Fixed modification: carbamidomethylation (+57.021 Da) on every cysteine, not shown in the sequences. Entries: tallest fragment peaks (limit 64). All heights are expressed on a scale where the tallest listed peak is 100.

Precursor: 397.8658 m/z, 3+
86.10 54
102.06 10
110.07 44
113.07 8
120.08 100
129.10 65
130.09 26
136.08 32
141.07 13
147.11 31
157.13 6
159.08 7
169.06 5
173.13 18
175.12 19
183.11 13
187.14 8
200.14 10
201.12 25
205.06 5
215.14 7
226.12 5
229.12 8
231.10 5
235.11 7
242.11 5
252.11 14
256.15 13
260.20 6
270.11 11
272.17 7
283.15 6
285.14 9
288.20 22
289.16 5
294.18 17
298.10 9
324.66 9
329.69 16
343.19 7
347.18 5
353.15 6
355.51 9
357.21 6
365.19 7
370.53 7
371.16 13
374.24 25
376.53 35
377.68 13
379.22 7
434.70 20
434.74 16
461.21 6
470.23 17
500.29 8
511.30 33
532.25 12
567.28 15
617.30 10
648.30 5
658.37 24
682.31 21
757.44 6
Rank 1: M[+15.9949]GTEVFHNLK
Confidence in the match: near certain, 99%
PTMs: oxidation on M1 | Elemental formula: C52H82N14O16S | Mass error: +0.1 ppm | Matched intensity: 65% | Bonds covered: 7 of 9 | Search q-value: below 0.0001 | Measured neutral mass: 1190.576 Da | Residues the ladder does not order: M1-G2, T3-E4
Peak annotations:
imm L/I: 86.10
imm E: 102.06
imm H: 110.07
imm F: 120.08
y1-H2O: 129.10
y1-NH3: 130.09
b2-CH4SO: 141.07
y1: 147.11
int(GT): 159.08
int(EV-CO): 201.12
b2: 205.06
int(EV): 229.12
int(TE): 231.10
b3-CH4SO: 242.11
int(HN): 252.11
y4 2+: 256.15
y2: 260.20
int(FH): 285.14
y5 2+: 329.69
y3-NH3: 357.21
int(HNL): 365.19
b4-CH4SO: 371.16
y3: 374.24
precursor-CH4SO 3+: 376.53
y6 2+: 379.22
y7-H2O 2+: 434.74
b5-CH4SO: 470.23
y4: 511.30
b6-CH4SO: 617.30
y5: 658.37
y6: 757.44

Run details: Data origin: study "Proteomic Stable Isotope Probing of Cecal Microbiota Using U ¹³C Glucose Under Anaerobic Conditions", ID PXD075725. Peptides were generated by digestion with trypsin. Which instrument and fragmentation? Orbitrap Fusion Lumos and HCD.